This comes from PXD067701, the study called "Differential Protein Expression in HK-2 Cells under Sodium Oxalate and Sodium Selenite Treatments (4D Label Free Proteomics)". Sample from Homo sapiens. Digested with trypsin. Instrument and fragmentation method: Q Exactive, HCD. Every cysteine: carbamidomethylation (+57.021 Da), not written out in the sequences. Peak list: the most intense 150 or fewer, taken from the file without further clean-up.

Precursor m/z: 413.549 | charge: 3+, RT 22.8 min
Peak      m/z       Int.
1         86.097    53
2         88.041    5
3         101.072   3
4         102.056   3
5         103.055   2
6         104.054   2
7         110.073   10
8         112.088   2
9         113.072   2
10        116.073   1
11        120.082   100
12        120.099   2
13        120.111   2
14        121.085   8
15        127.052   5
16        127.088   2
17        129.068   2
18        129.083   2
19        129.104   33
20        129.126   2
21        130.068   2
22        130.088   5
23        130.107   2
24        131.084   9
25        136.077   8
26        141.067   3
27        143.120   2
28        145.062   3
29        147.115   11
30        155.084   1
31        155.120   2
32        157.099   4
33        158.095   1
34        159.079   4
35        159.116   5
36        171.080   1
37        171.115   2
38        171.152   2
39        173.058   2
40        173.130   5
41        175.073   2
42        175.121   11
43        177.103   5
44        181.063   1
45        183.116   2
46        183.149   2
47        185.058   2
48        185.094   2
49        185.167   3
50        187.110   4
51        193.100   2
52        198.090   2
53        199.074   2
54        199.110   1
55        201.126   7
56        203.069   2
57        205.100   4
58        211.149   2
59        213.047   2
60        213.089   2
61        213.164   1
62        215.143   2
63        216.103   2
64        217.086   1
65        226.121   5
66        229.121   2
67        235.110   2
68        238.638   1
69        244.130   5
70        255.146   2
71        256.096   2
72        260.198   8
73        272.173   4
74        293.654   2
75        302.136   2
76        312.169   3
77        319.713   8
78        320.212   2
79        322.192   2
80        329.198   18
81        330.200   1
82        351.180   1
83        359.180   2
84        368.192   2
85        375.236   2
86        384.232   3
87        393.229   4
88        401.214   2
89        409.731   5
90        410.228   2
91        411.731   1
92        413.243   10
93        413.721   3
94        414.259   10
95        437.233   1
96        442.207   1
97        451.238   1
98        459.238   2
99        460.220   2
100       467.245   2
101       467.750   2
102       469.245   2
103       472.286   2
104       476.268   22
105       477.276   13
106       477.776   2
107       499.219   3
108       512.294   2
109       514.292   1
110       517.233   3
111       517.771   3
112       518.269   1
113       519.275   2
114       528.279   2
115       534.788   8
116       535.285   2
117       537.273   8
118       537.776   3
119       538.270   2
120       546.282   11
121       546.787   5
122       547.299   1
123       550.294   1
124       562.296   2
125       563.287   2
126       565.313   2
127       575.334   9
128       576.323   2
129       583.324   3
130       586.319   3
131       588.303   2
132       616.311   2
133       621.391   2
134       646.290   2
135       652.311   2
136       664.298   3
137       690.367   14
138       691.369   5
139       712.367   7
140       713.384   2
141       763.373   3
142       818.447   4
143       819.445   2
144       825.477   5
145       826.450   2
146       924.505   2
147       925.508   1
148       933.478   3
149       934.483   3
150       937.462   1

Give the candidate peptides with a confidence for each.
FGTDKDVFGPR
Confidence: 99%
Could also be: none found

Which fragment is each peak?
175.121 (y1), 272.173 (y2), 329.198 (y3), 476.268 (y4), 238.638 (y4++), 575.334 (y5), 690.367 (y6), 818.447 (y7), 409.731 (y7++), 933.478 (y8), 467.245 (y8++), 517.771 (y9++), 546.282 (y10++), 205.100 (b2), 664.298 (b6), 763.373 (b7), 158.095 (y1-NH3), 255.146 (y2-NH3), 312.169 (y3-NH3), 459.238 (y4-NH3), 401.214 (y7-NH3++), 537.273 (y10-H2O++), 646.290 (b6-H2O), 177.103 (a2), 127.088 (int GP-CO), 131.084 (int GT-CO), 141.067 (int GT-H2O), 155.084 (int GP), 159.079 (int GT), 244.130 (int DK), 88.041 (immonium D), 112.088 (immonium R-NH3), 120.082 (immonium F), 121.085 (immonium F 13C), 330.200 (y3 13C), 467.750 (y8++ 13C), 518.269 (y9++ 13C), 537.776 (y10-H2O++ 13C), 546.787 (y10++ 13C), 691.369 (y6 13C), 819.445 (y7 13C), 934.483 (y8 13C)

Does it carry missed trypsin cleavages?
Missed sites: 1, after K5.

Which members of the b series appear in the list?
b2, b6 and b7.